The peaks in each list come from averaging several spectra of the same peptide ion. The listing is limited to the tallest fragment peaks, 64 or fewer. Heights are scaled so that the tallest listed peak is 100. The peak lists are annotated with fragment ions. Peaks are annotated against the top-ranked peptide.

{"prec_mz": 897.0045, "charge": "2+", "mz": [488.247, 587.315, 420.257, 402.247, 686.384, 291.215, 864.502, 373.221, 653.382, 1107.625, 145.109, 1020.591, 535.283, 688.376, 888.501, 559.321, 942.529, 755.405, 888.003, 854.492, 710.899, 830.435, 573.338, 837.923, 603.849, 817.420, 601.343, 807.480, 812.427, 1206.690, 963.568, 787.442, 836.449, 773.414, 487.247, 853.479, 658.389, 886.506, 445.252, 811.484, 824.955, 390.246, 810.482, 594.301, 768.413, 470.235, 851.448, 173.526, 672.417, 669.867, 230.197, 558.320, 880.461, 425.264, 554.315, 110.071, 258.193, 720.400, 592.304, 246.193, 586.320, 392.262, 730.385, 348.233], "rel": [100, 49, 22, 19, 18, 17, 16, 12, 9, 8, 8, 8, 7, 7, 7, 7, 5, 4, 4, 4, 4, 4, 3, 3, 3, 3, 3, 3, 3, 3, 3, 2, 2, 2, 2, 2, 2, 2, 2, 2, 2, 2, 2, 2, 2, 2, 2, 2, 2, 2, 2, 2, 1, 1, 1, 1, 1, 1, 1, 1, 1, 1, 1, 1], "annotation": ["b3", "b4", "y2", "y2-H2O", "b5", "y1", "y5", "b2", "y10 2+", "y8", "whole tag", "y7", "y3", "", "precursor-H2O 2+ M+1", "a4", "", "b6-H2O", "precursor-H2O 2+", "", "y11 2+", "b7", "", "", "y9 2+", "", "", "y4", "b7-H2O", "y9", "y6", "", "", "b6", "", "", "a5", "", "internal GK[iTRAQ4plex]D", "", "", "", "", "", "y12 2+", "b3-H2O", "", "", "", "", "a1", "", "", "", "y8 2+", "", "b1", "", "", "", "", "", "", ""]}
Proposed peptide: [iTRAQ4plex]-IDDVVSGVGK[iTRAQ4plex]DEK[iTRAQ4plex] (0.99)
Mods: an iTRAQ 4-plex tag on the N-terminus, an iTRAQ 4-plex tag on K10 and an iTRAQ 4-plex tag on K13
Chemical formula: C69[13C]9H133N18[15N]3O26
Monoisotopic mass: 1791.9944 Da
Explained intensity: 83%
Cleavages seen: 12 of 12

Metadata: Source organism: Plasmodium falciparum. Fragmented using HCD.